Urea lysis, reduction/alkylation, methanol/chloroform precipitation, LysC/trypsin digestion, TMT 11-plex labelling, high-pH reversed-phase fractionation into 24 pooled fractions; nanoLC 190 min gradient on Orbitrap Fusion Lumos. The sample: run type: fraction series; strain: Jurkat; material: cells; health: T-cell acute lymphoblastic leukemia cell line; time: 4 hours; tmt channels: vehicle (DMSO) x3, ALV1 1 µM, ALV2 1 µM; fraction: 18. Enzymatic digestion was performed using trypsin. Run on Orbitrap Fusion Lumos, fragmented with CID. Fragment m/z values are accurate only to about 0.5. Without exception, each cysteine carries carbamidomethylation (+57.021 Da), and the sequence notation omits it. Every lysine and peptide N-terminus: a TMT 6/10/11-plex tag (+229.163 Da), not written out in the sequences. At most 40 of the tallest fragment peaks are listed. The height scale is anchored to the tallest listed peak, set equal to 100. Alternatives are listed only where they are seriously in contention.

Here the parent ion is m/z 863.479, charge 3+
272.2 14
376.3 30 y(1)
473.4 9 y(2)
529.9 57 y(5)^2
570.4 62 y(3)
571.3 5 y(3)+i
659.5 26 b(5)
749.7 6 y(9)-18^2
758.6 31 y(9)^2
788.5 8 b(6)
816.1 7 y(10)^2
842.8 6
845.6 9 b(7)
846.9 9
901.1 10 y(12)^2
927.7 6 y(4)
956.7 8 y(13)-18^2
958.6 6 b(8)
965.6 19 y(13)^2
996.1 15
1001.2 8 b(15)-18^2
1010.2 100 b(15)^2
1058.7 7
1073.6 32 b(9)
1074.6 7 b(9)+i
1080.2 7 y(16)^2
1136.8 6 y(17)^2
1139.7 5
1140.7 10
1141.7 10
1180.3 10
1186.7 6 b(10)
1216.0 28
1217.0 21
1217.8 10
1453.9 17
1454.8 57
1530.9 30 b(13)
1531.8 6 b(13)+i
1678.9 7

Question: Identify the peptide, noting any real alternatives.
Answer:
1. SLGGDEGLDITQDMKPPK 99%

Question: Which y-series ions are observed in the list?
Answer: y1, y2, y3, y4, y5, y9, y10, y12, y13, y16 and y17.

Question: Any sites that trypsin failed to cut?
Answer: None were missed.

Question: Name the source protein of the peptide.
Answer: DNA replication complex GINS protein PSF1 (GINS1, Q14691), residues 127 to 144.

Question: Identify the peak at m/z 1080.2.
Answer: The ion y(16)^2 gives the peak at m/z 1080.2; it corresponds to the last 16 residues (GGDEGLDITQDMKPPK), charge 2+.